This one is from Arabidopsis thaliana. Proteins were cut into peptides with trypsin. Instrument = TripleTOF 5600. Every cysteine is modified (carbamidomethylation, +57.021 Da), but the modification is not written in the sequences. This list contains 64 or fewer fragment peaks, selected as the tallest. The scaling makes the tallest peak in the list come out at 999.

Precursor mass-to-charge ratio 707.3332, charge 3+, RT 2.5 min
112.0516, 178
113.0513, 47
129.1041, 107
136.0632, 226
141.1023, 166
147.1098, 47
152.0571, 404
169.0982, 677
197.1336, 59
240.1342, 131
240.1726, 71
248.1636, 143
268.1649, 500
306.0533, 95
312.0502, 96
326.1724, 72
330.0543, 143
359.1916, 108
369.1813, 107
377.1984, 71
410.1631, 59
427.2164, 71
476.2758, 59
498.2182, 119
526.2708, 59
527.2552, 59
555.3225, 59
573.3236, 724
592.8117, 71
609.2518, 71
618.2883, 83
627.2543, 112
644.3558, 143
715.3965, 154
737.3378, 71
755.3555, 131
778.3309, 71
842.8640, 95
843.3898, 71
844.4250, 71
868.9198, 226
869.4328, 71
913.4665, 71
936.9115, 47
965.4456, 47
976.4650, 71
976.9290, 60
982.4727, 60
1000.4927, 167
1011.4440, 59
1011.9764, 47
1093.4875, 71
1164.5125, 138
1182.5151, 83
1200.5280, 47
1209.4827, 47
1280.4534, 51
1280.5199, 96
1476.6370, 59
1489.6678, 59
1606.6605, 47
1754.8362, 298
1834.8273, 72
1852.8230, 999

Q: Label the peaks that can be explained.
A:
* 248.1636 = y2+
* 377.1984 = y3+
* 476.2758 = y4+
* 573.3236 = y5+
* 644.3558 = y6+
* 715.3965 = y7+
* 844.4250 = y8+
* 1011.4440 = y9+
* 842.8640 = y15++
* 1852.8230 = y17+
* 976.4650 = y18++
* 1011.9764 = y19++
* 169.0982 = b2+
* 268.1649 = b3+
* 1476.6370 = b14+
* 936.9115 = b18++
* 359.1916 = y3-H2O+
* 555.3225 = y5-H2O+
* 913.4665 = y9-H3PO4+
* 1000.4927 = y10-H3PO4+
* 1754.8362 = y17-H3PO4+
* 1834.8273 = y17-H2O+
* 141.1023 = a2+
* 240.1726 = a3+
* 240.1342 = int(PAA)
* 326.1724 = int(PVE)
* 427.2164 = int(PVET)
* 498.2182 = int(PAAEE)

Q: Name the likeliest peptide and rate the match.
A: PAVPAAEEEKSS[+79.9663]EAAPVETK
Confidence: high, 95%
Close rivals: PAVPAAEEEKS[+79.9663]SEAAPVETK (very low, 5%)
Positional isomers that this scan does not fully resolve.

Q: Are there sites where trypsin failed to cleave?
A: The count is 1, after K10.